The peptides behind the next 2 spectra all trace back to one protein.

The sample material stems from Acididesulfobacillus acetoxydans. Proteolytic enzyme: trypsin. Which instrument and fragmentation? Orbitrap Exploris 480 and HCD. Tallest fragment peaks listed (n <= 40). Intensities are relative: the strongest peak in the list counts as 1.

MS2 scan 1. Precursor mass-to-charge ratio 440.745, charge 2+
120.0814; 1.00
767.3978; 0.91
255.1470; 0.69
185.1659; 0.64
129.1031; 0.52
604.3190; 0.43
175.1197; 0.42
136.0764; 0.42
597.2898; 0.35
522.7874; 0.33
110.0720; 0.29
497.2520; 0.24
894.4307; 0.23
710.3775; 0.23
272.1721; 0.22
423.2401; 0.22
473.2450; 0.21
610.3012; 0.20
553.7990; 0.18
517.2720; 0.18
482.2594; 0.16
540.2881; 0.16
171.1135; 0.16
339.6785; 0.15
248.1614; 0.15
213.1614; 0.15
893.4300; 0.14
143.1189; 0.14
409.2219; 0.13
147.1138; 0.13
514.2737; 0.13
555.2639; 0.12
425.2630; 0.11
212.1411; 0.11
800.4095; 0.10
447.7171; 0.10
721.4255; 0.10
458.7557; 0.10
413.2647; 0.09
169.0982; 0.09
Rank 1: LGIDYATK
How sure: 99%
Peak assignments: y1-18 (129.1031), Y immonium (136.0764), a2 (143.1189), y1 (147.1138), b2 (171.1135), y2 (248.1614), y4 (482.2594), y5 (597.2898), y6 (710.3775), y7 (767.3978)

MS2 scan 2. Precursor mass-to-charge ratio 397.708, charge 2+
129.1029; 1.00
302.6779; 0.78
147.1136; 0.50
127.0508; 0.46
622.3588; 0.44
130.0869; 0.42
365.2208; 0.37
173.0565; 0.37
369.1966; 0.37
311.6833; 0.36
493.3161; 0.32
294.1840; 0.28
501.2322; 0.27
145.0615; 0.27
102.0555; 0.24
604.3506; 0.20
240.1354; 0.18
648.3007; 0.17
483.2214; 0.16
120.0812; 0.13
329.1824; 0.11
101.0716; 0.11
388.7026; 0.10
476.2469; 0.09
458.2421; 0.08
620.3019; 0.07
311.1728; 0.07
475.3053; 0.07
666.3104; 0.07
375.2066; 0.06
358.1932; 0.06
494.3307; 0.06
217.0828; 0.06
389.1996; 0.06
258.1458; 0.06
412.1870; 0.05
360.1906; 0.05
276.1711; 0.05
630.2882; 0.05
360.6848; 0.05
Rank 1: DGEKAFK
How sure: 90%
Runners-up: GDEKAFK - 5%
Peak assignments for the first candidate: E immonium (102.0555), F immonium (120.0812), y1-18 (129.1029), y1-17 (130.0869), a2 (145.0615), y1 (147.1136), b2 (173.0565), int EK-18 (240.1354), int EK (258.1458), y2-18 (276.1711), y2 (294.1840), y5-18^2 (302.6779), int EKA-18 (311.1728), y5^2 (311.6833), int EKA (329.1824), y3 (365.2208), precursor-18^2 (388.7026), b4-18 (412.1870), y4-18 (475.3053), b5-18 (483.2214), y4 (493.3161), b5 (501.2322), y5-18 (604.3506), y5 (622.3588), b6-18 (630.2882), b6 (648.3007)

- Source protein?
  Branched-chain amino acid ABC transporter, branched chain amino acid-binding protein (DEACI_0032, A0A8S0X2Q5).

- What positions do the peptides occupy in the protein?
  LGIDYATK (69-76), DGEKAFK (195-201).

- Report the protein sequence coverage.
  15 of 409 amino acid residues (4%).